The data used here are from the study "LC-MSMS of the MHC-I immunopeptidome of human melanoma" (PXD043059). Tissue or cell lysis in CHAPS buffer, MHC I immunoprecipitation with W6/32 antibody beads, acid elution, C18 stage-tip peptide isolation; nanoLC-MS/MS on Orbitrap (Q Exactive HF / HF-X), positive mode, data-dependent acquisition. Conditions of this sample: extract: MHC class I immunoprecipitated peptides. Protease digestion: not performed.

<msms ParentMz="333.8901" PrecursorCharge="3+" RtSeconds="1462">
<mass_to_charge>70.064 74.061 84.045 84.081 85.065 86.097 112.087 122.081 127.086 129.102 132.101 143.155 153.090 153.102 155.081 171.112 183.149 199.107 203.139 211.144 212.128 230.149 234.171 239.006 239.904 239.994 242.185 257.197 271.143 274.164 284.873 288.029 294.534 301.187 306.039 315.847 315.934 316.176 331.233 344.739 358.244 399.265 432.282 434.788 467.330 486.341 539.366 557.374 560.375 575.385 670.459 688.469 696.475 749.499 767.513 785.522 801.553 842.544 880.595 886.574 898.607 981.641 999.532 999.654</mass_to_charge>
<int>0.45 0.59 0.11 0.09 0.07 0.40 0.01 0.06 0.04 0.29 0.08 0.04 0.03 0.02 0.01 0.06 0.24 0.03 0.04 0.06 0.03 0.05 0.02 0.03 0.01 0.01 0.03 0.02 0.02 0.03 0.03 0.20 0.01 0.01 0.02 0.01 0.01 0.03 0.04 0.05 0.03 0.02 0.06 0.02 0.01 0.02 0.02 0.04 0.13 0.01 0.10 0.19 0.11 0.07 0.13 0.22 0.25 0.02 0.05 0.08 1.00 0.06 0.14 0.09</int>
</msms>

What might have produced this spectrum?
TPLKKTKAL 99%

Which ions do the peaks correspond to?
898.607 is y8, 74.061 is a1, 70.064 is Imm-P, 86.097 is Imm-L/I, 801.553 is y7, 183.149 is internal-PL-CO, 688.469 is y6, 560.375 is y5, 696.475 is internal-PLKKTK, 670.459 is y6-H2O, 84.081 is Imm-K-NH3, 999.654 is prec, 132.101 is y1, 171.112 is a2, 432.282 is y4, 211.144 is internal-PL, 880.595 is y8-H2O, 344.739 is y6²⁺, 230.149 is internal-KT, 203.139 is y2, 331.233 is y3, 242.185 is internal-LK, 199.107 is b2, 358.244 is internal-KKT, 399.265 is b7²⁺, 434.788 is b8²⁺, 257.197 is internal-KK, 486.341 is internal-KKTK, 301.187 is internal-TKA, 467.330 is internal-PLKK

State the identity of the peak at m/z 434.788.
mz=434.788; ion=b8²⁺; description=the first 8 residues (TPLKKTKA), charge 2+

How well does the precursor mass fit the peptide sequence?
From the calculated m/z, 333.8902, an error of -0.3 ppm follows.

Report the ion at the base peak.
Ion: y8. m/z: 898.607. Corresponds to the last 8 residues (PLKKTKAL), charge 1+.

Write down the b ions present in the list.
b2, b7 and b8.